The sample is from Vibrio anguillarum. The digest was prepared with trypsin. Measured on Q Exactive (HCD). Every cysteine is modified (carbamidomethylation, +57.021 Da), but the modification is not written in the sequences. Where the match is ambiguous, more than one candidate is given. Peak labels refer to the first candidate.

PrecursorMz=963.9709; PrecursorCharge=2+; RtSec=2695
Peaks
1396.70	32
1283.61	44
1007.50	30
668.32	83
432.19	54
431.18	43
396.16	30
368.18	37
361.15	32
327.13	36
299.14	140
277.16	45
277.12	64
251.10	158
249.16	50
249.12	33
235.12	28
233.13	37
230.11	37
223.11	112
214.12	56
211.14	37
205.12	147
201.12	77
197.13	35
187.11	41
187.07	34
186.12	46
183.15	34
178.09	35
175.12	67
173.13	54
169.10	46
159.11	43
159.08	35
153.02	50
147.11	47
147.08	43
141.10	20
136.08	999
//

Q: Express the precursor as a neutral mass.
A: Neutral mass: 1925.927 Da; formula: (m/z − 1.00728) × 2.

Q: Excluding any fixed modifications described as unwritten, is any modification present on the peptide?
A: Yes, record oxidation on M3.

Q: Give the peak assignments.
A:
m/z 136.08: Imm-Y
m/z 183.15: internal-PL-CO
m/z 186.12: a2
m/z 187.11: y2-H2O
m/z 205.12: y2
m/z 211.14: internal-PL
m/z 214.12: b2
m/z 223.11: internal-YS-CO
m/z 235.12: internal-HP
m/z 249.12: internal-EF-CO
m/z 249.16: internal-LY-CO
m/z 251.10: internal-YS
m/z 277.12: internal-EF
m/z 277.16: internal-LY
m/z 299.14: internal-YY-CO
m/z 327.13: internal-YY
m/z 361.15: b3
m/z 368.18: y3
m/z 432.19: b4
m/z 668.32: b6
m/z 1007.50: b9
m/z 1283.61: b11
m/z 1396.70: b12

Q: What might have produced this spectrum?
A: VNM(ox)AVHPLEFELYYSV
Confidence in the match: secure, 99%
Competing matches: nothing close

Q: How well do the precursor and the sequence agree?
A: m/z calculated: 963.9689. Resulting error: +2.0 ppm.

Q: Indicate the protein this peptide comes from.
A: Glutamine synthetase (EAY07_11775, A0AAW4AY73), residues 454 to 469 (other genes whose proteins hold it: 1).

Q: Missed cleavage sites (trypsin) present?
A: The peptide contains none.

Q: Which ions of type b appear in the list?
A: b2, b3, b4, b6, b9, b11 and b12.